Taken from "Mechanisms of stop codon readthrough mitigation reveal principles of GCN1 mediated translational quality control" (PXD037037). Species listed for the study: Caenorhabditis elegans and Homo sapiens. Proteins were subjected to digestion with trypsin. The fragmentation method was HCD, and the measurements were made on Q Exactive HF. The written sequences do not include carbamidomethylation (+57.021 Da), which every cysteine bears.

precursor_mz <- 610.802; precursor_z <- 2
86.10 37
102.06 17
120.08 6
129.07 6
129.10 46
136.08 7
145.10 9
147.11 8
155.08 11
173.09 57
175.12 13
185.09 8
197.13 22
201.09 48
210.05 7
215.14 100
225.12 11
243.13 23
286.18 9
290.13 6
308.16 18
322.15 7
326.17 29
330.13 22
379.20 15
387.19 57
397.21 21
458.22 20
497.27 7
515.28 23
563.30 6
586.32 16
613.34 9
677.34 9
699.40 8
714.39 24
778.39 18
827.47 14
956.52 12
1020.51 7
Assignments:
m/z 175.12: y1 +R
m/z 322.15: y2 +M(+15.99)
m/z 563.30: y4 +QL
m/z 677.34: y5 +N
m/z 778.39: y6 +T
m/z 1020.51: y8 +EL
m/z 201.09: b2 +AE
m/z 330.13: b3 +E
m/z 613.34: y5-CH4SO
m/z 714.39: y6-CH4SO
m/z 827.47: y7-CH4SO
m/z 956.52: y8-CH4SO
m/z 173.09: a2
m/z 458.22: internal-ELTN
m/z 86.10: L/I immonium
m/z 102.06: E immonium
Sequence: AEELTNQLM(+15.99)R (99%)
Modifications: oxidation on M9 | Calculated monoisotopic mass: 1219.5867 Da | Intensity explained: 40% | Bond coverage: 7 of 9 | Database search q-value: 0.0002 | Protein: Non-muscle myosin heavy chain II (nmy-2, Q22869) | Observed mass: 1219.589 Da | Stretches of unproven order: A1-E2, Q7-L8